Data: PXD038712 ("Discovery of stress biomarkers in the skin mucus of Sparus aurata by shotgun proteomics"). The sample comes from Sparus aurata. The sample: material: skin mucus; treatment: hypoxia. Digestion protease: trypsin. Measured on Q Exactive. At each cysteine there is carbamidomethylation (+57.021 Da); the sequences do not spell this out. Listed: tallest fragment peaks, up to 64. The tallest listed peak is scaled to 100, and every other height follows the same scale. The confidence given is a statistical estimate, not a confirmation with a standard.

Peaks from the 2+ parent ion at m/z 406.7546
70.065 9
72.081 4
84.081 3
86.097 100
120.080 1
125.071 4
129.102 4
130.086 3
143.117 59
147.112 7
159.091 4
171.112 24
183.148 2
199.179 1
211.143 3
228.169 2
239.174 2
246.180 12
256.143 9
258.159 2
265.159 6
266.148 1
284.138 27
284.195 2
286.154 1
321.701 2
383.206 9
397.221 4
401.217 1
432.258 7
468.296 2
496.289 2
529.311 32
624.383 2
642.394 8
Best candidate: GLLPWVK
Est. probability: 99%
Modifications: none | Monoisotopic mass: 811.4956 Da | Error: -1.2 ppm | Bonds covered: 5 of 6 | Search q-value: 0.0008 | Observed mass: 811.495 Da | Order not fixed by the main ion series: G1-L2
Fragment annotation:
| m/z | ion |
|---|---|
| 86.097 | imm L/I |
| 143.117 | a(2) |
| 529.311 | y(4) |
| 284.138 | internal PW |
| 171.112 | b(2) |
| 246.180 | y(2) |
| 383.206 | internal PWV |
| 256.143 | internal PW-CO |
| 70.065 | imm P |
| 642.394 | y(5) |
| 432.258 | y(3) |
| 147.112 | y(1) |
| 265.159 | y(4)²⁺ |
| 397.221 | internal LPW |
| 129.102 | y(1)-H2O |
| 159.091 | imm W |
| 72.081 | imm V |
| 84.081 | imm K-NH3 |
| 130.086 | y(1)-NH3 |
| 211.143 | internal LP |
| 183.148 | internal LP-CO |
| 258.159 | internal WV-CO |
| 321.701 | y(5)²⁺ |
| 496.289 | internal LPWV |
| 284.195 | b(3) |
| 228.169 | y(2)-H2O |
| 286.154 | internal WV |